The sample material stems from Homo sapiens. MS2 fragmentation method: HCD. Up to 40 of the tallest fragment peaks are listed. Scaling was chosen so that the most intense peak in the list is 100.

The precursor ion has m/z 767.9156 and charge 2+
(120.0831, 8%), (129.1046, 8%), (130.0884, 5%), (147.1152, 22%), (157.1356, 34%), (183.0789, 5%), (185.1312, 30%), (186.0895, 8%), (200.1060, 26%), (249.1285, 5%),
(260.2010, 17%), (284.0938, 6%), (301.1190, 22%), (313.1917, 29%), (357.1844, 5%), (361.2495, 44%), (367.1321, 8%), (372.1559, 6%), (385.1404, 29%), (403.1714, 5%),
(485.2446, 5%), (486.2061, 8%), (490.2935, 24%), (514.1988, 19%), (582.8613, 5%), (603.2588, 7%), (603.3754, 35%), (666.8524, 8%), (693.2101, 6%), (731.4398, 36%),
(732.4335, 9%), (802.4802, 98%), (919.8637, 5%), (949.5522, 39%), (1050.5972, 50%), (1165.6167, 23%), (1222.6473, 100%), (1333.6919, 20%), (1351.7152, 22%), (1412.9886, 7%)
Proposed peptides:
1. LAQGDTFAQLETLK (secure, 99%)
Formula: C68H111N17O23 | Error: +8.3 ppm | Source protein: Outer dynein arm-docking complex subunit 3 (ODAD3, A5D8V7) | Protein positions: 379-392 | Precursor neutral mass: 1533.817 Da | Order not fixed by the main ion series: L1-A2
Annotation: 1222.65 (y11+), 802.48 (y7+), 1050.60 (y9+), 361.25 (y3+), 949.55 (y8+), 731.44 (y6+), 603.38 (y5+), 157.14 (a2+), 185.13 (b2+), 313.19 (b3+), 200.11 (internal-AQ), 490.29 (y4+), 1165.62 (y10+), 301.12 (internal-QGD), 147.12 (y1+), 1333.69 (y12-NH3+), 260.20 (y2+), 666.85 (y12-H2O++), 129.10 (y1-H2O+), 120.08 (imm(F)), 186.09 (internal-QG), 372.16 (internal-AQGD), 130.09 (y1-NH3+), 485.24 (b5+), 249.13 (internal-TF)